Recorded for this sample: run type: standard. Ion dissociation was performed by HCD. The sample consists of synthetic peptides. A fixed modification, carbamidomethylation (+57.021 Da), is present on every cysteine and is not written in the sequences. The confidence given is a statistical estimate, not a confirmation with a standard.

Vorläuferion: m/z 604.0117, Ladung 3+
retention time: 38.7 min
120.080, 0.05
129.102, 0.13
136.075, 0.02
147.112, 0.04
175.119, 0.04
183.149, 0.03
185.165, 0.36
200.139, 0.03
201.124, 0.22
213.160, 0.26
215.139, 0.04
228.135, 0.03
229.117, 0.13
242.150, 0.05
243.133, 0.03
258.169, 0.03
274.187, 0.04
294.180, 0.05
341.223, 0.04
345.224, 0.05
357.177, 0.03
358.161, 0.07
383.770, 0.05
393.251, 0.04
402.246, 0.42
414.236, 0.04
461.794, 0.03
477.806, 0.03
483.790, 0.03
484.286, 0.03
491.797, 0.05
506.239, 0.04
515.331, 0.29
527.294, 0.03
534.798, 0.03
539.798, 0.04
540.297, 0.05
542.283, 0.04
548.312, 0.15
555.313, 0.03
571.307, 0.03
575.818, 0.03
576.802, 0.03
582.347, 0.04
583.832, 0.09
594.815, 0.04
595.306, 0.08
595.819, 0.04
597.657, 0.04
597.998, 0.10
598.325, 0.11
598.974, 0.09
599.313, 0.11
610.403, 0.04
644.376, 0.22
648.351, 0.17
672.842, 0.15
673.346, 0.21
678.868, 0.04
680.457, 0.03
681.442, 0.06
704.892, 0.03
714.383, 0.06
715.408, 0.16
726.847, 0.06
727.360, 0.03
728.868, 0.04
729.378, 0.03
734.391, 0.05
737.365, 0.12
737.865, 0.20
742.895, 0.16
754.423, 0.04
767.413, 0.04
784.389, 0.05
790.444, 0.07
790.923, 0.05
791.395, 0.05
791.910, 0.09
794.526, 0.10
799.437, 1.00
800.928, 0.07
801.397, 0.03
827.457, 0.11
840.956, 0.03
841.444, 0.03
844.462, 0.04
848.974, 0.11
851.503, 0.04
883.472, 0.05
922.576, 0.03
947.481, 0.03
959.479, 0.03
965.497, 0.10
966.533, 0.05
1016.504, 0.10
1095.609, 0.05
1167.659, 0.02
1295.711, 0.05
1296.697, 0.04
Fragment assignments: y1 +R = 175.119; y2 +V = 274.187; y3 +A = 345.224; y4 +G = 402.246; y5 +L = 515.331; y5^2 = 258.169; y6 +E = 644.376; y7 +A = 715.408; y8 +E = 844.462; y9 +D = 959.479; y10 +G = 1016.504; y13^2 +RAL = 678.868; y14^2 +Q = 742.895; y15^2 +L = 799.437; y16^2 +V = 848.974; b2 +LV = 213.160; b5 +LQR = 610.403; b6 +A = 681.442; b6^2 = 341.223; b7 +L = 794.526; b9^2 +GD = 483.790; b10 +E = 1095.609; b10^2 = 548.312; b11^2 +A = 583.832; b12 +E = 1295.711; b12^2 = 648.351; b13^2 +L = 704.892; y14-17^2 = 734.391; y15-17^2 = 790.923; b10-17^2 = 539.798; a2 = 185.165; EL-28 internal = 215.139; GAV internal = 228.135; LQ internal = 242.150; EL internal = 243.133; ALGD internal = 357.177; b10-17^2 isotope = 540.297
Rank 1: LVLQRALGDEAELGAVR
Probability correct: 99%
Other possibilities: none close
Elemental formula: C78H136N24O25
Calculated mass: 1809.0108 Da
Cleavages seen: 16 of 16
Precursor neutral mass: 1809.013 Da